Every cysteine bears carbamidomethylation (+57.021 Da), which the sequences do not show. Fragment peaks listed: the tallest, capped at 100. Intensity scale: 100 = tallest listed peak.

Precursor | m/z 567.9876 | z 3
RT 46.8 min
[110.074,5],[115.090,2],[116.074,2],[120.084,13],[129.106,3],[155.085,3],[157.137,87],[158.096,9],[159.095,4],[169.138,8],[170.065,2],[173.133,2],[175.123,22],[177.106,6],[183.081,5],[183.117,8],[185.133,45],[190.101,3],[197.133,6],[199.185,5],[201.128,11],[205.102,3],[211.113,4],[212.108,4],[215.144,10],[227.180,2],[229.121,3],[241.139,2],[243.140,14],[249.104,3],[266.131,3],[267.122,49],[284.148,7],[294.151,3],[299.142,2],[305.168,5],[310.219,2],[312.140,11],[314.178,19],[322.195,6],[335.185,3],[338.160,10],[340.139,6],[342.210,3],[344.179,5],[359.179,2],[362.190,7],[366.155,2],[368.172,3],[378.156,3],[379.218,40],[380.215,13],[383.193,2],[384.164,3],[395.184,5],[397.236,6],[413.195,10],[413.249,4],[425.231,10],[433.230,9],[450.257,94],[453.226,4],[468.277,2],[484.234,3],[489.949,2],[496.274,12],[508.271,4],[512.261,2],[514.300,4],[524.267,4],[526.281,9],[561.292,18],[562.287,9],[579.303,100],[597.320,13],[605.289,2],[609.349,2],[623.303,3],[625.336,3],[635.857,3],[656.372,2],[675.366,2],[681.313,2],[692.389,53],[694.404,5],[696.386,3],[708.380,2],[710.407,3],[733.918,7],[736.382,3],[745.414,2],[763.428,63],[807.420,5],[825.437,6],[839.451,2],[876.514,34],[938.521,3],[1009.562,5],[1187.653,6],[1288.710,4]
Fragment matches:
745.41,y7-H2O
Ranked matches:
- [+42.0106]-RAVEVTKLAIEAGFR (0.35)
- RAVEVTK[+42.0106]LAIEAGFR (0.25)
- SILVTSQDKAPSVISR selected as M+1 (0.05)

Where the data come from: The sample was obtained from Homo sapiens. Fragmentation = HCD.